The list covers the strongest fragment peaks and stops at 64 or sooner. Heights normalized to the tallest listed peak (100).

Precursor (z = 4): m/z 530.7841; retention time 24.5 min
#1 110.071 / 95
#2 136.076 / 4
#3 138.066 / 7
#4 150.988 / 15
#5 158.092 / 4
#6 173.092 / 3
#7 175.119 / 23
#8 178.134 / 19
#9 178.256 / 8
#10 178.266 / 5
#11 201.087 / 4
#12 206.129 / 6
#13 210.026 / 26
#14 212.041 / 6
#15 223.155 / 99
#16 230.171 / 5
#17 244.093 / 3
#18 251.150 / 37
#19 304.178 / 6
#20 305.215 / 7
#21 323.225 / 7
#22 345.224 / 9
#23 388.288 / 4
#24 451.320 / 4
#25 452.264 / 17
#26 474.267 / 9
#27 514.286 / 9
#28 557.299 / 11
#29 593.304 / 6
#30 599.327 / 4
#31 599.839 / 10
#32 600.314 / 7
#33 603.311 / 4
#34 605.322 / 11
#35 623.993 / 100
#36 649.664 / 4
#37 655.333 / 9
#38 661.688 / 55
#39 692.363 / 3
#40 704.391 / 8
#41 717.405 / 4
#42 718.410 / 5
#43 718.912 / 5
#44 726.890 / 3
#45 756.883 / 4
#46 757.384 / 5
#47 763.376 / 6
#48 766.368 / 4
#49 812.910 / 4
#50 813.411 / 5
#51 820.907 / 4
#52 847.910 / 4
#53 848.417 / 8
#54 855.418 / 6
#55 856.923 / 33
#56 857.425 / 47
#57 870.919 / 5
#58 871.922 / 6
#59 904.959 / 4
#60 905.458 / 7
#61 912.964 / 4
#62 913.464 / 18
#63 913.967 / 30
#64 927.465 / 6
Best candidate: HIAEEADRK(tmtpro)YEEVAR - 0.99
Elemental formula: C85[13C]7H147N25[15N]2O30
Calculated mass: 2119.0983 Da
Explained intensity: 58%
Bonds covered: 12 of 14
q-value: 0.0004
Residues the ladder does not order: A6-D7, V13-A14
Annotated peaks:
110.071 Imm-H
136.076 Imm-Y
158.092 y1-NH3
173.092 internal AE-CO
175.119 y1
201.087 internal AE
223.155 a2
251.150 b2
304.178 b3-H2O
305.215 cleaved tag
345.224 y3
452.264 y8+++
474.267 y4
514.286 y10+++
557.299 y11+++
599.839 y7++
600.314 y12+++
603.311 y5
623.993 y13+++
661.688 y14+++
726.890 y9-NH3++
766.368 y6

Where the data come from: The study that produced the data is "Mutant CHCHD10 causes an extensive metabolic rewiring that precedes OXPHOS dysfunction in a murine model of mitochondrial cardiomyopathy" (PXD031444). Organism(s): Mus musculus. Experimental condition: material: heart. Proteins were subjected to digestion with trypsin. How were the spectra acquired? On Orbitrap Fusion Lumos, using HCD.